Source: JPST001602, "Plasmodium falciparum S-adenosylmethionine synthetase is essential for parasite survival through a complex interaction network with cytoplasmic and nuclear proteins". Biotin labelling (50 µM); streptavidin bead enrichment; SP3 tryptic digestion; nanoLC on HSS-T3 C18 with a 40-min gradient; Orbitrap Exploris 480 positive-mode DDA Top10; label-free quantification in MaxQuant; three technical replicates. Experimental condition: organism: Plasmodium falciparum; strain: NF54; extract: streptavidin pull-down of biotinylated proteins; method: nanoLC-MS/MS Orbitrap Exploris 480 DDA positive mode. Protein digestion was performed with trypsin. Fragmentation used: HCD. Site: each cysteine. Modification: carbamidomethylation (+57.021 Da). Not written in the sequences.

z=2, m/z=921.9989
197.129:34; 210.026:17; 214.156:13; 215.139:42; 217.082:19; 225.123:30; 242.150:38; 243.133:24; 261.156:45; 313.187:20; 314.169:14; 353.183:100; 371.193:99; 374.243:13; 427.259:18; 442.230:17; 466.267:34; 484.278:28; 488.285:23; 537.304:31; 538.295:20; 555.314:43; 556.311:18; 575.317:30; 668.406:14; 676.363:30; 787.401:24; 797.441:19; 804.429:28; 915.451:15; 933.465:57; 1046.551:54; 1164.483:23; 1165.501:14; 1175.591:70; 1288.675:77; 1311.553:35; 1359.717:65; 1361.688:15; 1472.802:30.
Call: EIQLALELEQTSNINK
Estimated probability: 99%
Other contenders: -
Theoretical neutral mass: 1841.9735 Da
Bonds covered: 13 of 15
Measured neutral mass: 1841.983 Da
Residues the ladder does not order: E1-I2, N15-K16
Ions assigned: 261.156 -> y2+ | 374.243 -> y3+ | 488.285 -> y4+ | 575.317 -> y5+ | 676.363 -> y6+ | 804.429 -> y7+ | 933.465 -> y8+ | 1046.551 -> y9+ | 1175.591 -> y10+ | 1288.675 -> y11+ | 1359.717 -> y12+ | 1472.802 -> y13+ | 243.133 -> b2+ | 371.193 -> b3+ | 484.278 -> b4+ | 555.314 -> b5+ | 668.406 -> b6+ | 797.441 -> b7+ | 787.401 -> y7-NH3+ | 915.451 -> y8-H2O+ | 225.123 -> b2-H2O+ | 353.183 -> b3-H2O+ | 466.267 -> b4-H2O+ | 537.304 -> b5-H2O+ | 538.295 -> b5-NH3+ | 215.139 -> a2+ | 214.156 -> internal-IQ-CO | 242.150 -> internal-IQ | 313.187 -> internal-QLA | 314.169 -> internal-ALE | 427.259 -> internal-LALE